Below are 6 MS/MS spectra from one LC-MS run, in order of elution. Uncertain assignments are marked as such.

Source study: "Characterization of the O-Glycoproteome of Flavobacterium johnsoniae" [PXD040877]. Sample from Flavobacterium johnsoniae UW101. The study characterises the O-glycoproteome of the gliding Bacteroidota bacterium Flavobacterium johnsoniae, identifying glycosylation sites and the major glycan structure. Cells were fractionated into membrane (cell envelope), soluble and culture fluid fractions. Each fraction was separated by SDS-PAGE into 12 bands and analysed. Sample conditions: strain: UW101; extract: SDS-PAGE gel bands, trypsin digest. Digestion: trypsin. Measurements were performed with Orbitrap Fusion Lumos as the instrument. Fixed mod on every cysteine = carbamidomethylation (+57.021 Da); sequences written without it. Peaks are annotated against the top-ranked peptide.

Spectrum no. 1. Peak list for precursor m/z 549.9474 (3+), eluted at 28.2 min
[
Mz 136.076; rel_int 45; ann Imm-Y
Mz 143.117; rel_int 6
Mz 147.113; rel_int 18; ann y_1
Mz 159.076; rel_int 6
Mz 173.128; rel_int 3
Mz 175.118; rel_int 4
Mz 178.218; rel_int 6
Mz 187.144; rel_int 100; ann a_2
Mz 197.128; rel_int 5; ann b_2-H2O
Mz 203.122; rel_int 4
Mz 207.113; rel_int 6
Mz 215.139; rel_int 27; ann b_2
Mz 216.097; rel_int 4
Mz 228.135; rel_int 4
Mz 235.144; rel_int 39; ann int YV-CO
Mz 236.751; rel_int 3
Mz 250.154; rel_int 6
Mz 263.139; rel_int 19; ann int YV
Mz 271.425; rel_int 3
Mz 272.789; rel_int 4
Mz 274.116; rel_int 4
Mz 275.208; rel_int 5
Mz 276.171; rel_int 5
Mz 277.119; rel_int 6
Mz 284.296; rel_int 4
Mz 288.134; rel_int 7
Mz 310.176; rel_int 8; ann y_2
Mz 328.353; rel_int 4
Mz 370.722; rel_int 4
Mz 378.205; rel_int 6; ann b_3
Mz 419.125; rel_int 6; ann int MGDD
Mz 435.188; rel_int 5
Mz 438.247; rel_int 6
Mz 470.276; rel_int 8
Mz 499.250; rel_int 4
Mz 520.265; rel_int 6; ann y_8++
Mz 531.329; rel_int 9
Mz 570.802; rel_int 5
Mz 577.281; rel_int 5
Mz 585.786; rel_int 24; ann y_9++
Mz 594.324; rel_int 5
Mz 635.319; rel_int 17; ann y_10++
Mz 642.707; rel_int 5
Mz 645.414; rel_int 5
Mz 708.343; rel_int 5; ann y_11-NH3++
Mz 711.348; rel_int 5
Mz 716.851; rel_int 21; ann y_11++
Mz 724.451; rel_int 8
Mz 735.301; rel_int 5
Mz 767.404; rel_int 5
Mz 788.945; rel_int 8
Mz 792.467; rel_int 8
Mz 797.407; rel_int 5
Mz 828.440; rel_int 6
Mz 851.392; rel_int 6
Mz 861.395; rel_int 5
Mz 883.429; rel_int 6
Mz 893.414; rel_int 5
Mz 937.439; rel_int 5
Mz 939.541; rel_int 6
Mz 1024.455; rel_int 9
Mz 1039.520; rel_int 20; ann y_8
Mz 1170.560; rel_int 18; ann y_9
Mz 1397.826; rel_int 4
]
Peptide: TLYVMGDDKKWYK picked at isotope +1, near certain, 99%
Modified residues: none; Elemental formula: C77H115N17O21S; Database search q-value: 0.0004; Observed mass: 1646.820 Da (M+1 peak)

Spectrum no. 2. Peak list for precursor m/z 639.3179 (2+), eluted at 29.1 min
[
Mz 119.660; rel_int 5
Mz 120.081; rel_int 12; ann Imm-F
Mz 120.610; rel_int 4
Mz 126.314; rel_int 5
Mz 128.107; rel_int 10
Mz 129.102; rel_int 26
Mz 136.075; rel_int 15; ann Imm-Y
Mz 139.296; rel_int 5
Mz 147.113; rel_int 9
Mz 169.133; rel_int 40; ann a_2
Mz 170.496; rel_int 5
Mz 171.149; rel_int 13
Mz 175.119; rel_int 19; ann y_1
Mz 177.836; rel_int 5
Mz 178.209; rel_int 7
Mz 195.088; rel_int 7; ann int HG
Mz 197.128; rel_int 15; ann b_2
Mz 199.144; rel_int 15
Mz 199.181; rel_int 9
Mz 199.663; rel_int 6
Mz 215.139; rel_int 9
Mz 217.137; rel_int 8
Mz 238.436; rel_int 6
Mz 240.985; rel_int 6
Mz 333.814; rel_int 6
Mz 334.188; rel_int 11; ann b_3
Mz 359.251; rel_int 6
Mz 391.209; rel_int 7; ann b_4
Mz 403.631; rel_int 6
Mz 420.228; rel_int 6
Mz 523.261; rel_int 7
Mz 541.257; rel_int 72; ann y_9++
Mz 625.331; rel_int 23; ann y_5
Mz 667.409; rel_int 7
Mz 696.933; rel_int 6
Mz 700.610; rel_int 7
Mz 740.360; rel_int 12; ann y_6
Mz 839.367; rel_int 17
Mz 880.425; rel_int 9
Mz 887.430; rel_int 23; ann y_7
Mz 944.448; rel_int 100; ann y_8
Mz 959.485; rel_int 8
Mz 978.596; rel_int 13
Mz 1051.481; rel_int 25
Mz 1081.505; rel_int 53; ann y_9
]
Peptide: [+26.0157]-AVHGFDTYVSR, very likely, 85%
Modified residues: an acetaldehyde adduct on the N-terminus; Mass error: +0.9 ppm; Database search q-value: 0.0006; Observed mass: 1276.621 Da

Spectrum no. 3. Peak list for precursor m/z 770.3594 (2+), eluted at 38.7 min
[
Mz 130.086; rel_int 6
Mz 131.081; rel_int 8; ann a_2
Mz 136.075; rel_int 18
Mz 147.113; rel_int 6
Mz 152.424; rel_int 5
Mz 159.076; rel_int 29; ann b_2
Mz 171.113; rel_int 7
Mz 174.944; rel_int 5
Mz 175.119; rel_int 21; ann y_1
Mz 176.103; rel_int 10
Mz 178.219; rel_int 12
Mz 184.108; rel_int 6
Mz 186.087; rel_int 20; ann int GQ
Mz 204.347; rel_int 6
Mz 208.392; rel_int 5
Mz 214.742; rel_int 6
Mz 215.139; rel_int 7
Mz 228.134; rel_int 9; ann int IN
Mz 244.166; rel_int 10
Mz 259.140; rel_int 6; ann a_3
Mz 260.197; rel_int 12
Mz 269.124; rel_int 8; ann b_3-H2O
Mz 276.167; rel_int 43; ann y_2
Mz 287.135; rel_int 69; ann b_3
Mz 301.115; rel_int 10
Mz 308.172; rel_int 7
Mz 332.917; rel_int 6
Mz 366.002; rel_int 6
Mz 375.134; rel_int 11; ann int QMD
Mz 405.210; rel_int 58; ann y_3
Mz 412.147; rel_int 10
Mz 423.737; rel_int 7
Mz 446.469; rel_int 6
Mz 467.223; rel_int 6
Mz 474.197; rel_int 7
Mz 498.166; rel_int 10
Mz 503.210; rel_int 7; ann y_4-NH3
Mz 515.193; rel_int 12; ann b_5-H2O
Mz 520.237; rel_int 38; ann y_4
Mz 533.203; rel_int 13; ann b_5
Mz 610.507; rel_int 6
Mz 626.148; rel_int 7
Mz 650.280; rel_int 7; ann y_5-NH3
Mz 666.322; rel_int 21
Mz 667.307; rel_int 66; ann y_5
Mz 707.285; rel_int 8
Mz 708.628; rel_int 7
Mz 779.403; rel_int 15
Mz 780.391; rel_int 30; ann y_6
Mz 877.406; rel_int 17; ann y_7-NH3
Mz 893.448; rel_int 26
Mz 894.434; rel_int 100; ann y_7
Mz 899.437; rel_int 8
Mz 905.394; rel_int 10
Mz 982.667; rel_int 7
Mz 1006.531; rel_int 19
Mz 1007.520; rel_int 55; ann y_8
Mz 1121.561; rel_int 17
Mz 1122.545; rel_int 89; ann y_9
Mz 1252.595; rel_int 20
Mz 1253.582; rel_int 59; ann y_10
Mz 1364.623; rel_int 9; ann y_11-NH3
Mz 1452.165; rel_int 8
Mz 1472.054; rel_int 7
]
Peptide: TGQMDINIFN[+0.9840]ETR, near certain, 98%
Modified residues: deamidation on N10; Elemental formula: C64H102N18O24S; Mass error: +0.5 ppm; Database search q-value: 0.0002; Observed mass: 1538.704 Da

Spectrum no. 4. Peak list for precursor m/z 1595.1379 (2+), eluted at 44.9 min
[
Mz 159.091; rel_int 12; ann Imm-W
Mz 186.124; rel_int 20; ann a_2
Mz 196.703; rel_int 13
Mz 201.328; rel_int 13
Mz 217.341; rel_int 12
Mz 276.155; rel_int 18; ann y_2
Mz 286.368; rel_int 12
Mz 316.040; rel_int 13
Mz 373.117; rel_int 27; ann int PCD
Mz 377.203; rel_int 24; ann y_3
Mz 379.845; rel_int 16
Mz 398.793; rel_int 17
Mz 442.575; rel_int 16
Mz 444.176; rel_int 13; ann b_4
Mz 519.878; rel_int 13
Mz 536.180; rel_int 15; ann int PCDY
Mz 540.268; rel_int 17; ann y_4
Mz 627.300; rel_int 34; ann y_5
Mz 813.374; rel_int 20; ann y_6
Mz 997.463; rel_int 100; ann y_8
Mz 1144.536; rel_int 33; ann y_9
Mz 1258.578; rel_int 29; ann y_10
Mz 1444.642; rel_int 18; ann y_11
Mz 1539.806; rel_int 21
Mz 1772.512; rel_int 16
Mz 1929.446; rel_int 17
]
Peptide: NVDDEPCDYTNEEYWNFPSWSYTEK picked at isotope +1, likely, 65%; NVDDEPCDYTN[+0.9840]EEYWNFPSWSYTEK, long shot, 15%; N[+0.9840]VDDEPCDYTNEEYWNFPSWSYTEK, long shot, 5%
Observed mass: 3188.261 Da (M+1 peak)

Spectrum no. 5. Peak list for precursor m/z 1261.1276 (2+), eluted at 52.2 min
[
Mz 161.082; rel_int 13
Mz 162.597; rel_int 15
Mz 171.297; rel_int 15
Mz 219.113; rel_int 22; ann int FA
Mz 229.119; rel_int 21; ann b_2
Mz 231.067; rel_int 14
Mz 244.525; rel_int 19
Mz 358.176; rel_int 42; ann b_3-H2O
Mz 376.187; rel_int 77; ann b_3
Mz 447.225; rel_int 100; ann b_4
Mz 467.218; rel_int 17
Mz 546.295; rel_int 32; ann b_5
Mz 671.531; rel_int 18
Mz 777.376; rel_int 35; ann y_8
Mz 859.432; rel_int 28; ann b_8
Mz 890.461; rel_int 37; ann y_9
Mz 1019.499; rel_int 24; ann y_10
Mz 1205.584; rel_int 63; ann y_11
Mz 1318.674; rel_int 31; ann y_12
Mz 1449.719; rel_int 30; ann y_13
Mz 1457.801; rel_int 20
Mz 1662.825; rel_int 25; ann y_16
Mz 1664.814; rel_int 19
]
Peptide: [+26.0157]-TTFAVQNAGGVMIWELSQDATGAK, toss-up, 40%
Observed mass: 2520.241 Da

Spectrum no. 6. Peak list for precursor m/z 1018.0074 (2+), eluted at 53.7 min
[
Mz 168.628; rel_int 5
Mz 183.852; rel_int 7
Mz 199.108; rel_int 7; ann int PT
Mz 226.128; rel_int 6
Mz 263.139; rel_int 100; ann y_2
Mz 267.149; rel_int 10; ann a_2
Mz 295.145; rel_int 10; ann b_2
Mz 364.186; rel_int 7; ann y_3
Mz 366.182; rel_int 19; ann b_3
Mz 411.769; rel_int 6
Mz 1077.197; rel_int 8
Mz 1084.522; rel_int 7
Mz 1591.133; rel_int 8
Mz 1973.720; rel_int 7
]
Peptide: FFALEGTFTSPTVTTATPF, toss-up, 60%
Observed mass: 2034.000 Da